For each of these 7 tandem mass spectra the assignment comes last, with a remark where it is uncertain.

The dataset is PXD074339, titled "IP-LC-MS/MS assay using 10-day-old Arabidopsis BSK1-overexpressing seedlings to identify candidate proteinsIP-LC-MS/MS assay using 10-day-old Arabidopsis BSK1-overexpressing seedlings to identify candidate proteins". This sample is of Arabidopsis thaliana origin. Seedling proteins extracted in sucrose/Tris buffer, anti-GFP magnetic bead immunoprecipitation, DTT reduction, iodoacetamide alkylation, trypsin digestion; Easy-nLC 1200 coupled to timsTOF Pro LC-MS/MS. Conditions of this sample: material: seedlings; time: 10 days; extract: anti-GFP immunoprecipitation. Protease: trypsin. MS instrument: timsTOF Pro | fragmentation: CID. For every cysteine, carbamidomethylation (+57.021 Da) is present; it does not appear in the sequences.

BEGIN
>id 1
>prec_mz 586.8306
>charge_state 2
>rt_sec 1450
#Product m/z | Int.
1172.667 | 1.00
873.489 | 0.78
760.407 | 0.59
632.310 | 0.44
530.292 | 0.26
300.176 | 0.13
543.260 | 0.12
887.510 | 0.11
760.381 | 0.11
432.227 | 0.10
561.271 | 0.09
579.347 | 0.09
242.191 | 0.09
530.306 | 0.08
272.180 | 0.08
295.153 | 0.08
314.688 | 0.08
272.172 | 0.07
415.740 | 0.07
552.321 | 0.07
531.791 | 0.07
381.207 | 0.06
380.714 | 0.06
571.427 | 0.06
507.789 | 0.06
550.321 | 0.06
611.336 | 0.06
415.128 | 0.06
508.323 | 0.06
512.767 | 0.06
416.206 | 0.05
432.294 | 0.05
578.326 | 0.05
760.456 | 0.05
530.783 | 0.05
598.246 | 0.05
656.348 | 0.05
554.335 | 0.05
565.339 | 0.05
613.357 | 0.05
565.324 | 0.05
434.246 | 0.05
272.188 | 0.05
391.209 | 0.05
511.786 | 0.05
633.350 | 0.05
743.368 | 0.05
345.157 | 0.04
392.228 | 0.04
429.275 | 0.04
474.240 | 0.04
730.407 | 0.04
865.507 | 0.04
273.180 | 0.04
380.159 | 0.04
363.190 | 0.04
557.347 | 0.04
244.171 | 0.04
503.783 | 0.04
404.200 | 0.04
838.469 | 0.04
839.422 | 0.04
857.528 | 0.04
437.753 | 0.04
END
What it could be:
1. LWLKAEQER	90%
Modified residues: none
Assignments:
* 272.180 = a2
* 300.176 = b2
* 432.227 = y3
* 530.292 = y8^2
* 543.260 = y4-H2O
* 561.271 = y4
* 578.326 = precursor-NH3^2
* 632.310 = y5
* 760.407 = y6
* 873.489 = y7
* 1172.667 = precursor

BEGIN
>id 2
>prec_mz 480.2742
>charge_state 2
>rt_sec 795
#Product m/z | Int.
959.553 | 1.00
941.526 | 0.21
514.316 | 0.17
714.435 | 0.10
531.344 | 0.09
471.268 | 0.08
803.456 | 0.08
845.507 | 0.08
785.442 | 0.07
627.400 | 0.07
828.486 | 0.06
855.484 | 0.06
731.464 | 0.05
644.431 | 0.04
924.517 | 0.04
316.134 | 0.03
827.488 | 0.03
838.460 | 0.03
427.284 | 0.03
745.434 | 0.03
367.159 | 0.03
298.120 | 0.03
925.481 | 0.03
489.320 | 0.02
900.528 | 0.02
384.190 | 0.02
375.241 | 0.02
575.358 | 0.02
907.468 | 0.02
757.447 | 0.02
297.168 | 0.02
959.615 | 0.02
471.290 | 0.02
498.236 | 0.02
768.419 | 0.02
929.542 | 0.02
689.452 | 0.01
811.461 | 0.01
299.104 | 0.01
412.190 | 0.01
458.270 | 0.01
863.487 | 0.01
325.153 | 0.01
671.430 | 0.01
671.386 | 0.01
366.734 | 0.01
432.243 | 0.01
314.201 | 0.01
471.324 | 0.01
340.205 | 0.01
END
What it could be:
1. NNSLSLRR	40%
2. NNSISLRR	40%
The sequence fits with Ile and with Leu.
Assignments for the first candidate:
* 298.120 = b3-H2O
* 299.104 = b3-NH3
* 314.201 = y5-NH3^2
* 412.190 = b4-NH3
* 427.284 = y3-NH3
* 471.268 = precursor-H2O^2
* 498.236 = b5-H2O
* 514.316 = y4-NH3
* 531.344 = y4
* 627.400 = y5-NH3
* 644.431 = y5
* 714.435 = y6-NH3
* 731.464 = y6
* 827.488 = y7-H2O
* 845.507 = y7

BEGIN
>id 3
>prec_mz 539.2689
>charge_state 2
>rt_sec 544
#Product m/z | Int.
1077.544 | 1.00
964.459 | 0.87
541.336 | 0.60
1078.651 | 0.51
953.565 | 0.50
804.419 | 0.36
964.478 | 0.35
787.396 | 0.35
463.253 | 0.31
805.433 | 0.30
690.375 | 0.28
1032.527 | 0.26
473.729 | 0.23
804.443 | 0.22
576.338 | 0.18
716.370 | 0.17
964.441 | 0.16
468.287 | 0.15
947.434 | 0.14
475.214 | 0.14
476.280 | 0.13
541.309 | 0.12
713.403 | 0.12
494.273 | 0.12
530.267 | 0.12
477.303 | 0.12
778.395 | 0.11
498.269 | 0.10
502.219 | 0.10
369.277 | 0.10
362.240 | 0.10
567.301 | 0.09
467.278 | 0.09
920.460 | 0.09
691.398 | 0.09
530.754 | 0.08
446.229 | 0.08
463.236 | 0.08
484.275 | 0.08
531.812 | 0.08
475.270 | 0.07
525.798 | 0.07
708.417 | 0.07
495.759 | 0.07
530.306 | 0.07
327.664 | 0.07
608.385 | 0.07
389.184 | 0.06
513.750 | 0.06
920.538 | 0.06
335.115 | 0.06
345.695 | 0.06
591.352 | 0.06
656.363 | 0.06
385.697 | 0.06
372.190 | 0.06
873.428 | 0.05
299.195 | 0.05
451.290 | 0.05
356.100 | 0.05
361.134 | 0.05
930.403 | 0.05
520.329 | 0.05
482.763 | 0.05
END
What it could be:
1. LCNNICKR	90%
Modified residues: only the fixed ones
Assignments:
* 345.695 = y5^2
* 446.229 = y3-NH3
* 463.236 = y3
* 502.219 = b4
* 530.267 = precursor-H2O^2
* 530.754 = precursor-NH3^2
* 576.338 = y4
* 690.375 = y5
* 787.396 = y6-NH3
* 804.419 = y6
* 947.434 = y7-NH3
* 964.441 = y7

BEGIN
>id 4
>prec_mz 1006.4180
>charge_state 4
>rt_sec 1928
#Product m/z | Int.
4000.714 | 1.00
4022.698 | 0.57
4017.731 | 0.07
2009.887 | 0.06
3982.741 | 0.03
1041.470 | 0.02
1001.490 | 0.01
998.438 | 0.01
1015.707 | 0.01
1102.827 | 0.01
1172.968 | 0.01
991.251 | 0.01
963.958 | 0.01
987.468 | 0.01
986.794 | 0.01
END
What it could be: unassigned

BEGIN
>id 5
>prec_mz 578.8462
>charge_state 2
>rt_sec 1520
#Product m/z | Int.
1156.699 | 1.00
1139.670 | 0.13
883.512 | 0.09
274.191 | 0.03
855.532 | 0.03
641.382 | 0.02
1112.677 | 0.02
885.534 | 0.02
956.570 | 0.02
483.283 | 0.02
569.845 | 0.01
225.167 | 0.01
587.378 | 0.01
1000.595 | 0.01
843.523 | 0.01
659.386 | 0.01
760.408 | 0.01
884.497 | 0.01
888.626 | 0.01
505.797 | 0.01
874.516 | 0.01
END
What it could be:
1. RIGAATALEVR	55%
Assignments:
* 274.191 = y2
* 483.283 = b10-NH3^2
* 569.845 = precursor-H2O^2
* 641.382 = b7
* 883.512 = b9
* 1000.595 = y10

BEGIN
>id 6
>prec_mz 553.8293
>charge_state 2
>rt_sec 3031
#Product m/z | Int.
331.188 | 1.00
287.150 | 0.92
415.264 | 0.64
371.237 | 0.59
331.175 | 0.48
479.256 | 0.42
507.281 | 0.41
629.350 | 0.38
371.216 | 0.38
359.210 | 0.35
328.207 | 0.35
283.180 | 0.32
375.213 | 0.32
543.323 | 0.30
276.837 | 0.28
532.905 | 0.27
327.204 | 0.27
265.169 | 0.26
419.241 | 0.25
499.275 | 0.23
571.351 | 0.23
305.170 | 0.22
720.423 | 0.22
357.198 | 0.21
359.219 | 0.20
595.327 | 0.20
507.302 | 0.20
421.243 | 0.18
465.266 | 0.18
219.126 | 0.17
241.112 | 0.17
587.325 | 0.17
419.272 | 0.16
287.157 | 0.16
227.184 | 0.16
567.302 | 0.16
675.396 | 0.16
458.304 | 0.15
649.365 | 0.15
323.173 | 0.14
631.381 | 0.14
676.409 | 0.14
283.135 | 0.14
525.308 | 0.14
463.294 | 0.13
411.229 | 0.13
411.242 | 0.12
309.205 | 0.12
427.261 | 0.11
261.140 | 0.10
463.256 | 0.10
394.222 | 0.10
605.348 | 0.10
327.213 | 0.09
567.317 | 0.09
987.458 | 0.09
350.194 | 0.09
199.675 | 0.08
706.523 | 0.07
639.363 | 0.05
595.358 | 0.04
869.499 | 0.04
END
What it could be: no confident match

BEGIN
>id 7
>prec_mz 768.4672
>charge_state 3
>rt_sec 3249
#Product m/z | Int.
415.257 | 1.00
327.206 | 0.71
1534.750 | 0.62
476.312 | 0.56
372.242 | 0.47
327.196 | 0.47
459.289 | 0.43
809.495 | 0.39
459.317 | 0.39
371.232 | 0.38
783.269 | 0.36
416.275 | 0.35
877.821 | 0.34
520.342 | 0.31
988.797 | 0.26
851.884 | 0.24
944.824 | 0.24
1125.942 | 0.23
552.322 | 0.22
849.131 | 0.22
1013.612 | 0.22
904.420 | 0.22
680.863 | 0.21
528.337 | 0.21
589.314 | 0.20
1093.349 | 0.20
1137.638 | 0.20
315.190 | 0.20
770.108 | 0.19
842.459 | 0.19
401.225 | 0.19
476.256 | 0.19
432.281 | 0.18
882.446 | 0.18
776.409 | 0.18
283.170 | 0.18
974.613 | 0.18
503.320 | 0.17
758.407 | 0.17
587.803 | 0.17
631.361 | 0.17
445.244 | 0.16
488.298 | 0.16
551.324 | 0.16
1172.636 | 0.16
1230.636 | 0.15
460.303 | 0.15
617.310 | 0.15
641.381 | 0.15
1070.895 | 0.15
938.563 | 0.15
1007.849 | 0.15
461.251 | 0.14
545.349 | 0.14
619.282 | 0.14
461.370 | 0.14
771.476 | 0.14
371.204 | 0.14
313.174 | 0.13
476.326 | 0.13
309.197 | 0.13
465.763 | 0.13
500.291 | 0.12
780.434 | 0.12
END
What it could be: not identified